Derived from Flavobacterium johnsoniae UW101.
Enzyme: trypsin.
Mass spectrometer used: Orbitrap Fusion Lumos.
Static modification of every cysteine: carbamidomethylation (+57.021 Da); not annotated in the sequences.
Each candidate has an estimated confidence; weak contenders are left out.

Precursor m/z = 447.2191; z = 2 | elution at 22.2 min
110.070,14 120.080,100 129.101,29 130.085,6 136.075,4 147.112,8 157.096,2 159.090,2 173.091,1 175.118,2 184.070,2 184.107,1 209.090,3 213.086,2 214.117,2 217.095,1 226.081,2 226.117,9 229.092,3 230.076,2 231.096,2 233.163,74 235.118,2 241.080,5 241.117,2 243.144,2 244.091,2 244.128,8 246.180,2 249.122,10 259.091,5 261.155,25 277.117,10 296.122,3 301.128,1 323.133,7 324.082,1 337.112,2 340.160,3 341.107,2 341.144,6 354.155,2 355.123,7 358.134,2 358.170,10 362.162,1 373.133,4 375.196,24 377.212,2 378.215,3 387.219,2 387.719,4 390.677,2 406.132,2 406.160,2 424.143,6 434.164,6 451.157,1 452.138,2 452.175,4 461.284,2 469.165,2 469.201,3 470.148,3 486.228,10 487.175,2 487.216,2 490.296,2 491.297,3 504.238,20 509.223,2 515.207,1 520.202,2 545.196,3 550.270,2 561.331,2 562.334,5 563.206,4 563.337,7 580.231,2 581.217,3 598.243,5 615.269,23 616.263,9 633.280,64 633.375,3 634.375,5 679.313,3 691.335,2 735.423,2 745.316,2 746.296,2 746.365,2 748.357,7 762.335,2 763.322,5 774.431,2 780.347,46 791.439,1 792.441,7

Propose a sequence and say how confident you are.
LFEENNK [0.99]

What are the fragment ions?
120.080 -> immonium F; 129.101 -> y1-H2O; 130.085 -> y1-NH3; 147.112 -> y1; 226.081 -> EN-H2O internal; 229.092 -> NN internal; 231.096 -> EE-CO internal; 233.163 -> a2; 241.080 -> EE-H2O internal; 243.144 -> y2-H2O; 244.091 -> EN internal; 244.128 -> y2-NH3; 249.122 -> FE-CO internal; 259.091 -> EE internal; 261.155 -> b2; 277.117 -> FE internal; 355.123 -> EEN-H2O internal; 358.134 -> ENN internal; 358.170 -> y3-NH3; 373.133 -> EEN internal; 375.196 -> y3; 390.677 -> y6²⁺; 406.160 -> FEE internal; 486.228 -> y4-H2O; 487.175 -> EENN internal; 487.216 -> y4-NH3; 504.238 -> y4; 520.202 -> FEEN internal; 615.269 -> b5-H2O; 633.280 -> b5; 762.335 -> y6-H2O; 763.322 -> y6-NH3; 780.347 -> y6

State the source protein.
Cytochrome c, class I (Fjoh_1634, A5FJF1), residues 112 to 118.

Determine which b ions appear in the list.
b2 and b5.